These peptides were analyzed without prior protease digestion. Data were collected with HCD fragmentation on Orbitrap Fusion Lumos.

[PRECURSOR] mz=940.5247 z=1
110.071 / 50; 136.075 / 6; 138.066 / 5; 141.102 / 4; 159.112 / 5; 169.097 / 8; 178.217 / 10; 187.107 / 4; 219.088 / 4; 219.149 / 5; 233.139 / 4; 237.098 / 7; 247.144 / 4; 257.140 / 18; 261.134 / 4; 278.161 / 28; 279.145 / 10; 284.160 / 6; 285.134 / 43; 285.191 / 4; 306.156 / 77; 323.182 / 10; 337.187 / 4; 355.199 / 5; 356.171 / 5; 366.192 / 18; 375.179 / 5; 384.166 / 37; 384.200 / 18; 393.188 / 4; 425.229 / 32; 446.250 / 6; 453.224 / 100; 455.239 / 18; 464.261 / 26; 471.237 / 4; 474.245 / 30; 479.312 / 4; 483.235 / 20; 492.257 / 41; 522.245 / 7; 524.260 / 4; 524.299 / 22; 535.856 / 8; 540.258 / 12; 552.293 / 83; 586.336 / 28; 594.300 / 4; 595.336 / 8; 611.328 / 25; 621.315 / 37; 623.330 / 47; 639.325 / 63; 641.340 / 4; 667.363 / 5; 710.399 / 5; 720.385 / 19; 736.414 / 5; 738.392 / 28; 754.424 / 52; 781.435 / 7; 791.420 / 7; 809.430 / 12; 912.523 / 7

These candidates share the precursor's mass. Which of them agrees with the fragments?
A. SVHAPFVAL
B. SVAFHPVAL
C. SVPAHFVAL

SVPAHFVAL, listed as C. Matched b and y ions: 6 for A, 5 for B and 9 for C.

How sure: very high, 99%
Peak identities:
ion	m/z
int(PAHF)	453.224
int(PAHFV)	552.293
int(PAH)	306.156
b(6)	639.325
y(7)	754.424
imm H	110.071
int(PAHFVA)	623.330
b(5)	492.257
b(6)-H2O	621.315
b(5)-H2O	474.245
b(7)	738.392
y(5)	586.336
a(5)	464.261
a(6)	611.328
b(7)-H2O	720.385
int(HFV)	384.200
int(AHFV)	455.239
b(8)	809.430
a(8)	781.435
b(8)-H2O	791.420
b(3)	284.160
a(7)	710.399
int(AHF)	356.171
a(2)	159.112
b(4)	355.199
b(2)	187.107
b(4)-H2O	337.187